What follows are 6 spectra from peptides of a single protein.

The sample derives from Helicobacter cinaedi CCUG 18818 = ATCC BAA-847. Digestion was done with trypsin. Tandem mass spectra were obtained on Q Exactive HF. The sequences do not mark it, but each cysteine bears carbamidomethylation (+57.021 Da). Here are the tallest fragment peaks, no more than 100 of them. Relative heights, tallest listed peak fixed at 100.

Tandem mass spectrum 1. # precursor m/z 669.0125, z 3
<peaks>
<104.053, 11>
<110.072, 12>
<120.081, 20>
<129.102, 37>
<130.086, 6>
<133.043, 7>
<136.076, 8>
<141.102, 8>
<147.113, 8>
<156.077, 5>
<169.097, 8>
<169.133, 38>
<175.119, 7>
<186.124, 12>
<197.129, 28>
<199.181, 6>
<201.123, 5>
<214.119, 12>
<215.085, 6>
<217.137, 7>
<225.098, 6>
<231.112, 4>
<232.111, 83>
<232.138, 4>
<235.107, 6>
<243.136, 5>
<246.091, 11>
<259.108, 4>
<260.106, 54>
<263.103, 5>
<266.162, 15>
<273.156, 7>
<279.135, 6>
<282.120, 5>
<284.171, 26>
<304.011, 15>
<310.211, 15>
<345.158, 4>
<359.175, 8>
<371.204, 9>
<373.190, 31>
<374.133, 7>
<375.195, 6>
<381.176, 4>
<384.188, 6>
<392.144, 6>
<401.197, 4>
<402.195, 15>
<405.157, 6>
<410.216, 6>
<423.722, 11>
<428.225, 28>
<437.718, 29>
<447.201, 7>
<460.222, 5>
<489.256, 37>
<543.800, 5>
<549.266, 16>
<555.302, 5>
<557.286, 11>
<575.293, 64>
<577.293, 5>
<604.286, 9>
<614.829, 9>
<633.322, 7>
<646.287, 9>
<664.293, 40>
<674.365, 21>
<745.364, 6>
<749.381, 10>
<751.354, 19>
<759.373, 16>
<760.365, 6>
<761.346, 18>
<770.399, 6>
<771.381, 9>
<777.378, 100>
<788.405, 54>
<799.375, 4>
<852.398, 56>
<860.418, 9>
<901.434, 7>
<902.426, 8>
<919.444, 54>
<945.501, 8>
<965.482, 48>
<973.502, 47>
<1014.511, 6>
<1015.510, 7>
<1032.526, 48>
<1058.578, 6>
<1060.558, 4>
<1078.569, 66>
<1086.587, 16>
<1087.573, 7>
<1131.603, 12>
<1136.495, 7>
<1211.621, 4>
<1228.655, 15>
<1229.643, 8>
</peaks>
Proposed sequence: SGKEFDIPVLMNVFGSHK (99%)
Interpreted peaks: 147.113 y(1); 284.171 y(2); 371.204 y(3); 428.225 y(4); 575.293 y(5); 674.365 y(6); 788.405 y(7); 919.444 y(8); 460.222 y(8)²⁺; 1032.526 y(9); 1131.603 y(10); 1228.655 y(11); 614.829 y(11)²⁺; 273.156 b(3); 402.195 b(4); 549.266 b(5); 664.293 b(6); 777.378 b(7); 437.718 b(8)²⁺; 973.502 b(9); 1086.587 b(10); 543.800 b(10)²⁺; 129.102 y(1)-H2O; 130.086 y(1)-NH3; 266.162 y(2)-H2O; 410.216 y(4)-H2O; 557.286 y(5)-H2O; 770.399 y(7)-H2O; 771.381 y(7)-NH3; 901.434 y(8)-H2O; 902.426 y(8)-NH3; 1014.511 y(9)-H2O; 1015.510 y(9)-NH3; 1211.621 y(11)-NH3; 384.188 b(4)-H2O; 646.287 b(6)-H2O; 759.373 b(7)-H2O; 749.381 a(7); 945.501 a(9); 169.133 internal PV-CO; 186.124 internal GK; 197.129 internal PV; 214.119 internal NV; 225.098 internal SH; 235.107 internal FD-CO; 246.091 internal MN; 263.103 internal FD; 282.120 internal GSH; 310.211 internal IPV; 345.158 internal MNV; 359.175 internal LMN; 374.133 internal EFD-H2O; 392.144 internal EFD; 104.053 immonium M; 110.072 immonium H; 120.081 immonium F

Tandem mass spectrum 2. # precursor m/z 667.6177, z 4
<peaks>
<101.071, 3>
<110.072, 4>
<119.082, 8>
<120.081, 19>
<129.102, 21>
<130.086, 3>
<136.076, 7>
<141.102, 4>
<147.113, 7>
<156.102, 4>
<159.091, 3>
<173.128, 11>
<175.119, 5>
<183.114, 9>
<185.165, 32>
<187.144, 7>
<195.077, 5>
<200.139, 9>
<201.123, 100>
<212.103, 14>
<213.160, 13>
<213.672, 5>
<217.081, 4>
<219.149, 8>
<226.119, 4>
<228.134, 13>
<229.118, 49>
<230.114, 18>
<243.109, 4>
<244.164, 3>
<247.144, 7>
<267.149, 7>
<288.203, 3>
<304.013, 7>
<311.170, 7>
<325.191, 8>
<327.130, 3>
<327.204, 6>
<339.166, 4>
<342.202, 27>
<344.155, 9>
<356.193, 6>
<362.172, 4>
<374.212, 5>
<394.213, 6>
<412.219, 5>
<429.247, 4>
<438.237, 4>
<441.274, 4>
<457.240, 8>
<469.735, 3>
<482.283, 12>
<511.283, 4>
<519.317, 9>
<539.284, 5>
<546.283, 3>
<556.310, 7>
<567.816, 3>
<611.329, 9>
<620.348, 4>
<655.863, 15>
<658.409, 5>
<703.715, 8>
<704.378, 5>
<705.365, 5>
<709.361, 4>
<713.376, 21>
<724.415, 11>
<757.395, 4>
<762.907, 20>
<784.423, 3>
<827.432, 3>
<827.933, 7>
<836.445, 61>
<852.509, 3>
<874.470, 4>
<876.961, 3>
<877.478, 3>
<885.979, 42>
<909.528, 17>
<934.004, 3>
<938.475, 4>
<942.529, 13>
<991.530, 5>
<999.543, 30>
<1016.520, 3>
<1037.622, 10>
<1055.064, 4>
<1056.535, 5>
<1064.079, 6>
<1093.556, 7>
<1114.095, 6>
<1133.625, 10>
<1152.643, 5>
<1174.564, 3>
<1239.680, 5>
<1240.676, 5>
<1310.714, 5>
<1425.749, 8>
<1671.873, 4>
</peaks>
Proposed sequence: DILVTQNLVFVDASDKGKLEGHLR (99%)
Interpreted peaks: 175.119 y(1); 288.203 y(2); 482.283 y(4); 611.329 y(5); 724.415 y(6); 852.509 y(7); 909.528 y(8); 1037.622 y(9); 519.317 y(9)²⁺; 1152.643 y(10); 1239.680 y(11); 620.348 y(11)²⁺; 1310.714 y(12); 655.863 y(12)²⁺; 1425.749 y(13); 713.376 y(13)²⁺; 762.907 y(14)²⁺; 1671.873 y(15); 836.445 y(15)²⁺; 885.979 y(16)²⁺; 942.529 y(17)²⁺; 999.543 y(18)²⁺; 1114.095 y(20)²⁺; 229.118 b(2); 342.202 b(3); 441.274 b(4); 784.423 b(7); 567.816 y(10)-H2O²⁺; 704.378 y(13)-H2O²⁺; 827.432 y(15)-H2O²⁺; 827.933 y(15)-NH3²⁺; 876.961 y(16)-H2O²⁺; 877.478 y(16)-NH3²⁺; 934.004 y(17)-NH3²⁺; 1055.064 y(19)-NH3²⁺; 201.123 a(2); 185.165 internal LV-CO; 200.139 internal NL-CO; 212.103 internal TQ-H2O; 213.160 internal LV; 219.149 internal VF-CO; 228.134 internal NL; 230.114 internal TQ; 243.109 internal QN; 247.144 internal VF; 327.204 internal NLV; 344.155 internal TQN; 356.193 internal QNL; 362.172 internal FVD; 429.247 internal DKGK; 457.240 internal TQNL; 101.071 immonium Q; 110.072 immonium H; 120.081 immonium F; 1240.676 y(11) 13C

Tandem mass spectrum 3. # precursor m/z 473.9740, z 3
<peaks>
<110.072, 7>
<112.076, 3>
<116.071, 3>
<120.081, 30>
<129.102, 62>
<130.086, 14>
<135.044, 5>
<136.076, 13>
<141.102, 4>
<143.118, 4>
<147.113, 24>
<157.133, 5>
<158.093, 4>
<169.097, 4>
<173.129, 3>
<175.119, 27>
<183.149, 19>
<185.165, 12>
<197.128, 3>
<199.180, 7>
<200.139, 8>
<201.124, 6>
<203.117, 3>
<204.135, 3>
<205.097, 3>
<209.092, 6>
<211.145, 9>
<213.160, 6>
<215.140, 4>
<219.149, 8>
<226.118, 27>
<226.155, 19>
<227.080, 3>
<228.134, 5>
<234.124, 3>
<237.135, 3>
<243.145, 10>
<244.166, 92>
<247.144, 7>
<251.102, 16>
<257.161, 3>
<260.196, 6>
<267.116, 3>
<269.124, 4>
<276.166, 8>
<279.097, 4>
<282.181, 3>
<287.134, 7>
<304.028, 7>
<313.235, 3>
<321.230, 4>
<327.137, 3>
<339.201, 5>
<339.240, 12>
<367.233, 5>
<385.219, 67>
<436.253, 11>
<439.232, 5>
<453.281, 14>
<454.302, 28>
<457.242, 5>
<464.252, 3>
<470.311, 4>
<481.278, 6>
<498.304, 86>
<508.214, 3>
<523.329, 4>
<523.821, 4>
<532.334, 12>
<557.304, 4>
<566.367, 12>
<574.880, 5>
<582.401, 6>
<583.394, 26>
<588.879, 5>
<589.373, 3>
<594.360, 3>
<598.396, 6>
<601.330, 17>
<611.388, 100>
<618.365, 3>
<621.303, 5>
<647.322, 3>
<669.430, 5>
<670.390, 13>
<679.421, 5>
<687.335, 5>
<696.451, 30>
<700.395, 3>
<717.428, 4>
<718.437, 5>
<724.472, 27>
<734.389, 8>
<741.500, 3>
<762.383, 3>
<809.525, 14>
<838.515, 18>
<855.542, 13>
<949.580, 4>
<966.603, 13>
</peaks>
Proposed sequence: RLDLLINKPIPK (99%)
Interpreted peaks: 147.113 y(1); 244.166 y(2); 454.302 y(4); 582.401 y(5); 809.525 y(7); 385.219 b(3); 498.304 b(4); 611.388 b(5); 724.472 b(6); 838.515 b(7); 966.603 b(8); 532.334 b(9)²⁺; 588.879 b(10)²⁺; 129.102 y(1)-H2O; 130.086 y(1)-NH3; 226.155 y(2)-H2O; 339.240 y(3)-H2O; 679.421 y(6)-NH3; 481.278 b(4)-NH3; 594.360 b(5)-NH3; 949.580 b(8)-NH3; 523.329 b(9)-H2O²⁺; 523.821 b(9)-NH3²⁺; 470.311 a(4); 583.394 a(5); 183.149 internal PI-CO; 200.139 internal IN-CO; 211.145 internal PI; 228.134 internal IN; 243.145 internal NK; 453.281 internal INKP

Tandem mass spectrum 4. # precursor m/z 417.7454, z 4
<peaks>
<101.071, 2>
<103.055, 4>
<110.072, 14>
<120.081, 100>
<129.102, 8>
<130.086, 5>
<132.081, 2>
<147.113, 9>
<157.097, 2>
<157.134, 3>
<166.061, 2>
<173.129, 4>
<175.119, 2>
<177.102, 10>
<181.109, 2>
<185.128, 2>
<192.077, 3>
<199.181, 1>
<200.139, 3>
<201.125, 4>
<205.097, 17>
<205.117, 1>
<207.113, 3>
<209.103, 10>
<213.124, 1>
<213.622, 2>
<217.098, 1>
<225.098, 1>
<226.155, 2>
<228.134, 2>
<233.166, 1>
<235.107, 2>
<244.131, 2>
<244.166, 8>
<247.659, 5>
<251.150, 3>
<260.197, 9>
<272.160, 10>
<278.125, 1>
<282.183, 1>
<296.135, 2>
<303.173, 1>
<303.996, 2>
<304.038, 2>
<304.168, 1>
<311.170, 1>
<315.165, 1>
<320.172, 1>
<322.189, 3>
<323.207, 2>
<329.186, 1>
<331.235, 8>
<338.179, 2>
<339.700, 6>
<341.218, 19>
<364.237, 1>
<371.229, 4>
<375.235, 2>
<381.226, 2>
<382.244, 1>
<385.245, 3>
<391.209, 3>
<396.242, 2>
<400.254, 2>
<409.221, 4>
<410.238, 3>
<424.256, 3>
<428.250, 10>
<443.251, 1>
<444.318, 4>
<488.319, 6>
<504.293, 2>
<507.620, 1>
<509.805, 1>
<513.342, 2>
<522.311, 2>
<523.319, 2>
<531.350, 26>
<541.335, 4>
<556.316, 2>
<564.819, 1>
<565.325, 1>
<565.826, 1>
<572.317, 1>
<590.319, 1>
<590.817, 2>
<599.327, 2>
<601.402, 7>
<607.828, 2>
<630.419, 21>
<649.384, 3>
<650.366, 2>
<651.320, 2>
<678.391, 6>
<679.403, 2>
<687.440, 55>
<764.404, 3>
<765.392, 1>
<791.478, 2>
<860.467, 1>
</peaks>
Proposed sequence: IAHSLQNLLHLSPPK (99%)
Interpreted peaks: 147.113 y(1); 244.166 y(2); 341.218 y(3); 428.250 y(4); 541.335 y(5); 678.391 y(6); 339.700 y(6)²⁺; 791.478 y(7); 396.242 y(7)²⁺; 509.805 y(9)²⁺; 185.128 b(2); 322.189 b(3); 409.221 b(4); 205.117 b(4)²⁺; 522.311 b(5); 650.366 b(6); 764.404 b(7); 443.251 b(12)³⁺; 129.102 y(1)-H2O; 130.086 y(1)-NH3; 226.155 y(2)-H2O; 323.207 y(3)-H2O; 410.238 y(4)-H2O; 523.319 y(5)-H2O; 565.325 y(10)-NH3²⁺; 391.209 b(4)-H2O; 504.293 b(5)-H2O; 860.467 b(8)-NH3; 157.134 a(2); 381.226 a(4); 278.125 internal AHS-H2O; 296.135 internal AHS; 364.237 internal LLH; 101.071 immonium Q; 110.072 immonium H; 565.826 y(10)-NH3²⁺ 13C
Looks chimeric with: FGVSLALK, 2+, precursor 417.76. Ions: 205.097 b(2); 260.197 y(2); 304.168 b(3); 331.235 y(3); 444.318 y(4); 531.350 y(5); 630.419 y(6); 687.440 y(7)

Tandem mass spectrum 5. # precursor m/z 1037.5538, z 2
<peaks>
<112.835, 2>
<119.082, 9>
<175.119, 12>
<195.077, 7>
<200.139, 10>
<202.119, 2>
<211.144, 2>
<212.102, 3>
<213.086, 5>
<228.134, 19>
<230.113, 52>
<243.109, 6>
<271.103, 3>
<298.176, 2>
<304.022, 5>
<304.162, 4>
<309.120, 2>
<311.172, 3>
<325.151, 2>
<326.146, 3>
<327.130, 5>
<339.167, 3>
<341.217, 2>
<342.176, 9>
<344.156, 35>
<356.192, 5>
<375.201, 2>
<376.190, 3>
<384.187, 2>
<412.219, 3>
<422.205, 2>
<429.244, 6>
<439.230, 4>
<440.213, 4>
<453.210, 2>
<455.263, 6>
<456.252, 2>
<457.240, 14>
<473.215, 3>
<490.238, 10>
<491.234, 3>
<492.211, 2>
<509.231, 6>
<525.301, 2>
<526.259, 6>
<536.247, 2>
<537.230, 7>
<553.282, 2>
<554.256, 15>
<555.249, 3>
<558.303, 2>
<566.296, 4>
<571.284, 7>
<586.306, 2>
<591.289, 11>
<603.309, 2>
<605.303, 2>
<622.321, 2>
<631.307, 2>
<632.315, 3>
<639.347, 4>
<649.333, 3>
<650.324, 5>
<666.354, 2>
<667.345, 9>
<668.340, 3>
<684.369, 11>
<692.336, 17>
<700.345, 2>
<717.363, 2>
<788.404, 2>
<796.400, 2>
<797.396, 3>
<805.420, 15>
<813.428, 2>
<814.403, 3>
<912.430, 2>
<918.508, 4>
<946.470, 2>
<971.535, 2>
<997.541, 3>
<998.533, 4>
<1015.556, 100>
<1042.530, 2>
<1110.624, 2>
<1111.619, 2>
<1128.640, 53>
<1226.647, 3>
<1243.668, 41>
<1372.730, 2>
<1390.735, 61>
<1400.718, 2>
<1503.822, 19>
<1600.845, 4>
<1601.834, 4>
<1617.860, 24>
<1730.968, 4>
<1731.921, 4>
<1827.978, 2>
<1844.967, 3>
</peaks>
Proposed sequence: TQNLNLFDLPILTTWER (99%)
Interpreted peaks: 175.119 y(1); 304.162 y(2); 490.238 y(3); 591.289 y(4); 692.336 y(5); 805.420 y(6); 918.508 y(7); 1015.556 y(8); 1128.640 y(9); 1243.668 y(10); 1390.735 y(11); 1503.822 y(12); 1617.860 y(13); 230.113 b(2); 344.156 b(3); 457.240 b(4); 571.284 b(5); 684.369 b(6); 946.470 b(8); 473.215 y(3)-NH3; 997.541 y(8)-H2O; 998.533 y(8)-NH3; 1110.624 y(9)-H2O; 1111.619 y(9)-NH3; 1226.647 y(10)-NH3; 1372.730 y(11)-H2O; 1600.845 y(13)-NH3; 1827.978 y(15)-NH3; 212.102 b(2)-H2O; 213.086 b(2)-NH3; 326.146 b(3)-H2O; 327.130 b(3)-NH3; 439.230 b(4)-H2O; 440.213 b(4)-NH3; 554.256 b(5)-NH3; 666.354 b(6)-H2O; 667.345 b(6)-NH3; 813.428 b(7)-H2O; 814.403 b(7)-NH3; 1042.530 b(9)-NH3; 202.119 a(2); 429.244 a(4); 200.139 internal NL-CO; 211.144 internal LP; 228.134 internal NL; 243.109 internal QN; 341.217 internal LNL; 342.176 internal NLN; 356.192 internal QNL; 375.201 internal NLF; 376.190 internal LFD; 455.263 internal NLNL

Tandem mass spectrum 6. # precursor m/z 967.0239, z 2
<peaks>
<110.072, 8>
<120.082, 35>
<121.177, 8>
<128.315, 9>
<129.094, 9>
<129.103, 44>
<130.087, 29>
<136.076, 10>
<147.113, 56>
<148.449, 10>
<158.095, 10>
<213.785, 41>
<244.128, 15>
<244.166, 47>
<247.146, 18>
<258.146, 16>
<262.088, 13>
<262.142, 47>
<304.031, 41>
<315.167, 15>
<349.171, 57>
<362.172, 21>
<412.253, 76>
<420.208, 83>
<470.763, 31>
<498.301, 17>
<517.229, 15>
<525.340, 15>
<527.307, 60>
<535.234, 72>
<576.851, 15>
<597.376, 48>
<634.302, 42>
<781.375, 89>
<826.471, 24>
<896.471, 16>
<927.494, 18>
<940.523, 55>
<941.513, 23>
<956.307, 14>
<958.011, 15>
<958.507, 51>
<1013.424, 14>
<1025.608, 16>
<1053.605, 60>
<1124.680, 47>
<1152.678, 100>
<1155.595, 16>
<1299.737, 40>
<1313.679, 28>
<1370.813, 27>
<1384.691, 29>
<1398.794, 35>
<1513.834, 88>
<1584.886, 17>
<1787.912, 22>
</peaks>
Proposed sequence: RDILVTQNLVFVDASDK (99%)
Interpreted peaks: 147.113 y(1); 262.142 y(2); 349.171 y(3); 420.208 y(4); 535.234 y(5); 634.302 y(6); 781.375 y(7); 498.301 b(4); 597.376 b(5); 826.471 b(7); 940.523 b(8); 470.763 b(8)²⁺; 1053.605 b(9); 527.307 b(9)²⁺; 1152.678 b(10); 576.851 b(10)²⁺; 1299.737 b(11); 1398.794 b(12); 1513.834 b(13); 1584.886 b(14); 129.103 y(1)-H2O; 130.087 y(1)-NH3; 244.128 y(2)-H2O; 517.229 y(5)-H2O; 1025.608 a(9); 1124.680 a(10); 1370.813 a(12); 958.011 parent-H2O²⁺; 958.507 parent-NH3²⁺; 247.146 internal VF; 362.172 internal FVD; 120.082 immonium F

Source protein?
3-octaprenyl-4-hydroxybenzoate decarboxylase (yigC, A0AAI8MNU3).

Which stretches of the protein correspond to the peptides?
SGKEFDIPVLMNVFGSHK (57-74), RLDLLINKPIPK (75-86), IAHSLQNLLHLSPPK (87-101), TQNLNLFDLPILTTWER (136-152), RDILVTQNLVFVDASDK (552-568), DILVTQNLVFVDASDKGKLEGHLR (553-576).

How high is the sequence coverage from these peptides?
87 of 613 residues; coverage 14%.